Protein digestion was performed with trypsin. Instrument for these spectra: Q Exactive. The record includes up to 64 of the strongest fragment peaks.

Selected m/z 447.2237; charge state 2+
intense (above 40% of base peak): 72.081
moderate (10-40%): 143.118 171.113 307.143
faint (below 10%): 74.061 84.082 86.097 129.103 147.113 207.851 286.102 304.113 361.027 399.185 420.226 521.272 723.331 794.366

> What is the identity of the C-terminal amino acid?
Lysine (K).

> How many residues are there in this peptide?
8 residues.

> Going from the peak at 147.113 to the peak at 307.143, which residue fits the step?
The two peaks differ by 160.030; this matches cysteine (C) with carbamidomethylation, residue mass 160.031.

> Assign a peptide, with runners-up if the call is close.
VASDTIC(cam)K
Confidence: 99%
Not ruled out: none

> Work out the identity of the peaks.
147.113 is y1, 307.143 is y2, 420.226 is y3, 521.272 is y4, 723.331 is y6, 794.366 is y7, 171.113 is b2, 129.103 is y1-H2O, 143.118 is a2, 286.102 is int. SDT-H2O, 304.113 is int. SDT, 72.081 is Imm-V, 74.061 is Imm-T, 84.082 is Imm-K-NH3, 86.097 is Imm-L/I

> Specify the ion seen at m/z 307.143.
It is y2 at m/z 307.143: the last 2 residues (CK), charge 1+.

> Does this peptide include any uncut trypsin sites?
Zero.